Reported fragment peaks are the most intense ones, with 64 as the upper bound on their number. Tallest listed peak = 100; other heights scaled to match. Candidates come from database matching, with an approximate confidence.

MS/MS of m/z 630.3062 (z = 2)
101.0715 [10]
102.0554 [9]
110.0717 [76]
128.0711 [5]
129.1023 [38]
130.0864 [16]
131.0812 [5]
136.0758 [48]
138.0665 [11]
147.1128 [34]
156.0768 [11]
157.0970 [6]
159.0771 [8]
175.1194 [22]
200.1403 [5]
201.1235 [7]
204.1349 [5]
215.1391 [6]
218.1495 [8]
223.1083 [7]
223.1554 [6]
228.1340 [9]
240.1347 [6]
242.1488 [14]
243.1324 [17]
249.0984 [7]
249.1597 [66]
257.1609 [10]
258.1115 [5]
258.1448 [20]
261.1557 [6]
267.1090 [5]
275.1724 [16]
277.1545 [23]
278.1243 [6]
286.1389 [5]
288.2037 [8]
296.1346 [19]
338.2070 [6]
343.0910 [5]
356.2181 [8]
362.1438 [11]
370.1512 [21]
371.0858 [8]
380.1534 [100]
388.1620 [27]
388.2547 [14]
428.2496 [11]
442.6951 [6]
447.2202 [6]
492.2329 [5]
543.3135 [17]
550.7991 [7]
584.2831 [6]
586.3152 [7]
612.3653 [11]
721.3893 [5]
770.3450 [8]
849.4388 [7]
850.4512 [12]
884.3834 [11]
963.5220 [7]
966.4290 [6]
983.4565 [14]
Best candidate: YIVNGEHDANK (very high)
PTMs: none
Molecular formula: C54H82N16O19
Calculated mass: 1258.5942 Da
Cleavages seen: 7 of 10
Stretches of unproven order: Y1-I2, G5-E6, D8-A9
Ion assignments:
ion	m/z
imm. E	102.0554
imm. H	110.0717
y1-H2O	129.1023
y1-NH3	130.0864
imm. Y	136.0758
y1	147.1128
a2	249.1597
y2	261.1557
b2	277.1545
y8^2	442.6951
y4	447.2202
y9^2	492.2329
y5	584.2831
y7	770.3450
y8	884.3834
y9-NH3	966.4290
y9	983.4565

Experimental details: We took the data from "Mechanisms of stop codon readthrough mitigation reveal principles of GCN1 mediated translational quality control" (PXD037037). The study's record names Caenorhabditis elegans and Homo sapiens. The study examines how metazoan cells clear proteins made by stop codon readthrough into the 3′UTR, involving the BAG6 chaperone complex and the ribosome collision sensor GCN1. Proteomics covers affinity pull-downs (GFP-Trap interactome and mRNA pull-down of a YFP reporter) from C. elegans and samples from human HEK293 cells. The proteins were cleaved with trypsin. MS/MS on Q Exactive HF, fragmentation by HCD.